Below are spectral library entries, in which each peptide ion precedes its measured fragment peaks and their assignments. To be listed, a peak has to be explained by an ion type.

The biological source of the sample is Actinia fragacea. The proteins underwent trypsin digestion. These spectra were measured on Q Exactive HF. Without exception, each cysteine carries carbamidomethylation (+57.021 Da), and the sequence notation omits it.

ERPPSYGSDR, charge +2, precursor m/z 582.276
102.055	7	a1
112.087	7	immonium R-NH3
136.075	7	immonium Y
157.107	3	y1-H2O
158.091	6	y1-NH3
175.118	52	y1
268.139	5	b2-H2O
269.123	68	b2-NH3
273.118	4	y2-NH3
286.149	50	b2
391.174	3	y7 2+
434.197	3	y4
439.701	44	y8 2+
508.744	3	y9-H2O 2+
509.237	7	y9-NH3 2+
517.751	46	y9 2+
573.267	43	prec-H2O 2+
597.260	3	y5
684.287	5	y6
730.343	3	b6
781.343	14	y7
787.365	4	b7
856.390	2	b8-H2O
860.383	9	y8-H2O
861.373	7	y8-NH3
878.395	100	y8
971.412	3	b9-H2O
989.427	34	b9
1017.466	3	y9-NH3
1034.490	14	y9
Reliability: 99%

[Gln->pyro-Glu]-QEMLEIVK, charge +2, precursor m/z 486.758
104.053	100	immonium M
129.102	27	y1-H2O
130.086	49	y1-NH3
147.112	84	y1
217.136	34	internal ML-CO
241.080	26	b2
243.132	54	internal LE
245.131	16	internal ML
246.180	57	y2
356.216	23	internal LEI
359.263	41	y3
372.120	50	b3
374.173	21	internal EML
470.295	18	y4-H2O
601.388	89	y5
732.430	18	y6
Reliability: 99%

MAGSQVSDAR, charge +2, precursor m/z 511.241
101.071	22	immonium Q
104.053	44	immonium M
175.089	46	a2
175.118	16	y1
203.084	22	b2
216.097	20	internal SQ
246.154	66	y2
260.103	14	b3
448.214	18	y4
547.280	41	y5
762.372	17	y7
819.388	100	y8
890.425	41	y9
Reliability: 99%

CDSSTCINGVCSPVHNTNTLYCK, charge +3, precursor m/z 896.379
110.071	35	immonium H
129.102	55	y1-H2O
130.086	27	y1-NH3
133.042	93	a1
136.075	27	immonium Y
147.112	46	y1
248.070	22	a2
276.063	100	b2
307.141	73	y2
345.085	22	b3-H2O
363.095	70	b3
470.205	45	y3
797.360	43	y13 2+
875.399	47	y15 2+
932.431	41	y16 2+
988.963	41	y17 2+
1013.466	20	y8
1068.976	49	y18 2+
1119.505	41	y19 2+
1150.522	27	y9
1346.637	35	y11
1593.693	27	y13
Reliability: 99%

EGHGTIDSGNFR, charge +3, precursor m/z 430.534
102.055	13	a1
110.071	25	immonium H
120.080	18	immonium F
145.060	8	internal SG
158.092	10	y1-NH3
175.071	10	internal DS-CO
175.118	32	y1
195.087	11	internal GH
203.066	9	internal DS
296.134	8	a3
305.159	15	y2-NH3
306.118	15	b3-H2O
322.186	30	y2
324.129	14	b3
363.139	16	b4-H2O
381.149	11	b4
419.202	12	y3-NH3
436.228	36	y3
464.186	49	b5-H2O
476.223	10	y4-NH3
482.196	36	b5
493.249	88	y4
563.252	9	y5-NH3
577.269	15	b6-H2O
580.281	100	y5
595.280	12	b6
677.295	19	y6-H2O
695.307	59	y6
Reliability: 99%